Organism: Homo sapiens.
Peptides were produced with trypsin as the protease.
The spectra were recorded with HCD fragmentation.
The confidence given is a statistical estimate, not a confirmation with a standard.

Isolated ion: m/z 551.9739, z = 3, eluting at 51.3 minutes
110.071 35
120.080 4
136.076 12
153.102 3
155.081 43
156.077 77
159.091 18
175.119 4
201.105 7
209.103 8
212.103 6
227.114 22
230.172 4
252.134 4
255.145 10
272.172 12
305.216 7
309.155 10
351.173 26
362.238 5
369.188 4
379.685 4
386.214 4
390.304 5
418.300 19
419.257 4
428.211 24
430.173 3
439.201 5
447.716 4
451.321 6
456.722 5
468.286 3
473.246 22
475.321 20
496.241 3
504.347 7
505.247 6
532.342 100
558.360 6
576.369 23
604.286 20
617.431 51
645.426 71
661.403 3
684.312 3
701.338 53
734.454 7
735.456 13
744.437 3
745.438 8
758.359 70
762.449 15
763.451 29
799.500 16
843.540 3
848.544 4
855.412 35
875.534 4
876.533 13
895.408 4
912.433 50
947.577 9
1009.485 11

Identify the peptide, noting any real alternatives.
(tmtpro)-LGGLPGPGPMSNPR
Posterior probability: 0.99

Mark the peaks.
155.08 (internal PG); 175.12 (y1); 212.10 (internal NP); 252.13 (internal PGP); 255.15 (y2-NH3); 272.17 (y2); 305.22 (cleaved tag); 309.16 (internal PGPG); 351.17 (y6++); 369.19 (y3-NH3); 379.69 (y7++); 386.21 (y3); 390.30 (a1); 418.30 (b1); 428.21 (y8++); 430.17 (internal PMSN); 447.72 (y9-H2O++); 456.72 (y9++); 473.25 (y4); 475.32 (b2); 496.24 (y10-H2O++); 504.35 (a3); 505.25 (y10++); 532.34 (b3); 604.29 (y5); 617.43 (a4); 645.43 (b4); 684.31 (y6-NH3); 701.34 (y6); 758.36 (y7); 799.50 (b6); 855.41 (y8); 895.41 (y9-NH3); 912.43 (y9); 1009.49 (y10)

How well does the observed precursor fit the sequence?
Theory gives m/z 551.9737; the error is then +0.3 ppm.

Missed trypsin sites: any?
Count: 0.

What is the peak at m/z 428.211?
That's y8++ at m/z 428.211, in other words the last 8 residues (PGPMSNPR), charge 2+.

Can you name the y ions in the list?
y1, y2, y3, y4, y5, y6, y7, y8, y9 and y10.